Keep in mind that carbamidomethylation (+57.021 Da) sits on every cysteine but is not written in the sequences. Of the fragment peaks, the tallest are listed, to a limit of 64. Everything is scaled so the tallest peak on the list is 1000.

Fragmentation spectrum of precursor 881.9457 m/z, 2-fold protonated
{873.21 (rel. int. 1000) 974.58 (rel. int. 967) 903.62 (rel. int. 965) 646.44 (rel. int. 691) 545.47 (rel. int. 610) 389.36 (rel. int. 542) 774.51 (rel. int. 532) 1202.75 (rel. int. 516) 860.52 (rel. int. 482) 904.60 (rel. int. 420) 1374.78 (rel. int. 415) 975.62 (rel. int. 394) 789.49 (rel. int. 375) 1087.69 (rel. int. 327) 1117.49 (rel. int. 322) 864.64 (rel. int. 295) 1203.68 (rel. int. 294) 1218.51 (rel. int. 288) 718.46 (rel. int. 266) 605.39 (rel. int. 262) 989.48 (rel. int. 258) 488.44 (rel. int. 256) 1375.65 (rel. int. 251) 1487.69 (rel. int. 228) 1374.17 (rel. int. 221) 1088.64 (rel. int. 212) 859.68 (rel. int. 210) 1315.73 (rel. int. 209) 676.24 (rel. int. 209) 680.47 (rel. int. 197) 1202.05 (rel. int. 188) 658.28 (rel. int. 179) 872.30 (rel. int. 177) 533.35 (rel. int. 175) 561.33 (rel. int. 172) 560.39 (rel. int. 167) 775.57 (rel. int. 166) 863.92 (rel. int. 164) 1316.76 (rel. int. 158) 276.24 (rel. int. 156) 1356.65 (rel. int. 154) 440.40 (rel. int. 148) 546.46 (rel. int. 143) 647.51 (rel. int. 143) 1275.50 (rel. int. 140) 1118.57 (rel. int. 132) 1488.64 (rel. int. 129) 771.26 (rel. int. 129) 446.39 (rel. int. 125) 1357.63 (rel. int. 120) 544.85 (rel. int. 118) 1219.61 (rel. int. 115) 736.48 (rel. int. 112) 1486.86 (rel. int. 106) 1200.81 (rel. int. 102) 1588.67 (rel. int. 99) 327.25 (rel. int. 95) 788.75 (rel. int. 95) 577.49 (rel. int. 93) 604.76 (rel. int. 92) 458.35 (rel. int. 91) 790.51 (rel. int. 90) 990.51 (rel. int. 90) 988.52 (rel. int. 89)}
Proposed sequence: VGCMLDLAEQTGVITR
How sure: 99%
PTMs: only the fixed ones; Mass error: +0.9 ppm; Cleavages seen: 11 of 15; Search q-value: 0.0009; Source protein: Protein RecA (recA, P14582); Location: 275-290; Precursor neutral mass: 1761.877 Da; Order taken from the database: V1-M4, T15-R16
Ions assigned: [(276.24, "y2"), (389.36, "y3"), (488.44, "y4"), (533.35, "a5"), (545.47, "y5"), (546.46, "y5 13C"), (561.33, "b5"), (646.44, "y6"), (647.51, "y6 13C"), (658.28, "b6-H2O"), (676.24, "b6"), (774.51, "y7"), (775.57, "y7 13C"), (789.49, "b7"), (790.51, "b7 13C"), (860.52, "b8"), (873.21, "prec-H2O²⁺"), (903.62, "y8"), (904.60, "y8 13C"), (974.58, "y9"), (975.62, "y9 13C"), (989.48, "b9"), (990.51, "b9 13C"), (1087.69, "y10"), (1088.64, "y10 13C"), (1117.49, "b10"), (1118.57, "b10 13C"), (1202.75, "y11"), (1203.68, "y11 13C"), (1218.51, "b11"), (1219.61, "b11 13C"), (1315.73, "y12"), (1316.76, "y12 13C"), (1356.65, "b13-H2O"), (1357.63, "b13-H2O 13C"), (1374.78, "b13"), (1375.65, "b13 13C"), (1487.69, "b14"), (1488.64, "b14 13C")]

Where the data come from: Species in the dataset: Synechococcus sp. and Picosynechococcus sp. PCC 7002. Conditions of this sample: strain: PCC 7002; material: cells; medium: A+ medium, 37 °C, continuous light; treatment: biotin-phenol 2.5 mM 30 min then H2O2 10 mM 1 min (APEX2 labelling); extract: streptavidin enrichment of biotinylated proteins, on-bead trypsin digest. The proteins had been digested by trypsin. Recorded on Q Exactive HF-X. Fragment masses are of low resolution, good to about 0.5 m/z.